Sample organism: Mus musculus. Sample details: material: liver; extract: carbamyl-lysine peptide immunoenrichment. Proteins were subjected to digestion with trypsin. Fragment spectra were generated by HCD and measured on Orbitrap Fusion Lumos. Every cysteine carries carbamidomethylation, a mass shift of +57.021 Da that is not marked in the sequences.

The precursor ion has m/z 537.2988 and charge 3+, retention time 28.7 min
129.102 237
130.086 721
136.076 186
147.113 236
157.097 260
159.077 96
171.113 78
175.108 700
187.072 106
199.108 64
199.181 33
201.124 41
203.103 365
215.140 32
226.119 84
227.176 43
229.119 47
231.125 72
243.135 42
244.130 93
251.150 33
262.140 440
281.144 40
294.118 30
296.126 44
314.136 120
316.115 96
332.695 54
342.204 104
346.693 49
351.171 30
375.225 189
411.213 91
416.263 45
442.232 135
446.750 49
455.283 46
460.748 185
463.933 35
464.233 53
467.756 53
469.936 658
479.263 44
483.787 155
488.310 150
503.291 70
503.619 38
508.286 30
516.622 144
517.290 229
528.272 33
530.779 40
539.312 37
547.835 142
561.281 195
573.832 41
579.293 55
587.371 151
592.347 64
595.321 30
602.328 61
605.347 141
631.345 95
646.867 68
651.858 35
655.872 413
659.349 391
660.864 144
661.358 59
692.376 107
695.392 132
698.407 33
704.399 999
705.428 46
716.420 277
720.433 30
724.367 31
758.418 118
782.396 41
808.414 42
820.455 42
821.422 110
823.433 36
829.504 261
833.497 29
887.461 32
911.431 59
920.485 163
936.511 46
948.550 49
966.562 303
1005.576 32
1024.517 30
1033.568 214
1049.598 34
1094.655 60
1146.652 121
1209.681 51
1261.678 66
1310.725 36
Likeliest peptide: TTPTDKHIEVLIDK (99%)
Formula: C71H120N18O24
Calculated monoisotopic mass: 1608.8723 Da
Precursor mass error: +1.4 ppm
Bonds covered: 13 of 13
From protein: Sterol carrier protein 2 (Scp2, P32020)
Location: 137-150
Measured neutral mass: 1608.875 Da
Stretches of unproven order: none
Marked peaks: 147.113 [y1 +K], 262.140 [y2 +D], 375.225 [y3 +I], 488.310 [y4 +L], 587.371 [y5 +V], 716.420 [y6 +E], 829.504 [y7 +I], 966.562 [y8 +H], 483.787 [y8(2+)], 1094.655 [y9 +K], 547.835 [y9(2+)], 1209.681 [y10 +D], 605.347 [y10(2+)], 1310.725 [y11 +T], 655.872 [y11(2+)], 704.399 [y12(2+) +P], 469.936 [y12(3+)], 503.619 [y13(3+) +T], 203.103 [b2 +TT], 129.102 [y1-H2O], 130.086 [y1-NH3], 244.130 [y2-H2O], 698.407 [y6-H2O], 948.550 [y8-H2O], 539.312 [y9-NH3(2+)], 646.867 [y11-H2O(2+)], 695.392 [y12-H2O(2+)], 175.108 [a2], 171.113 [int. TP-CO], 199.108 [int. TP], 199.181 [int. LI-CO], 201.124 [int. EV-CO], 215.140 [int. IE-CO], 227.176 [int. LI], 229.119 [int. EV], 243.135 [int. IE], 251.150 [int. HI], 296.126 [int. PTD-H2O], 314.136 [int. PTD], 342.204 [int. IEV], 442.232 [int. PTDK], 479.263 [int. HIEV], 508.286 [int. KHIE], 579.293 [int. PTDKH], 692.376 [int. PTDKHI]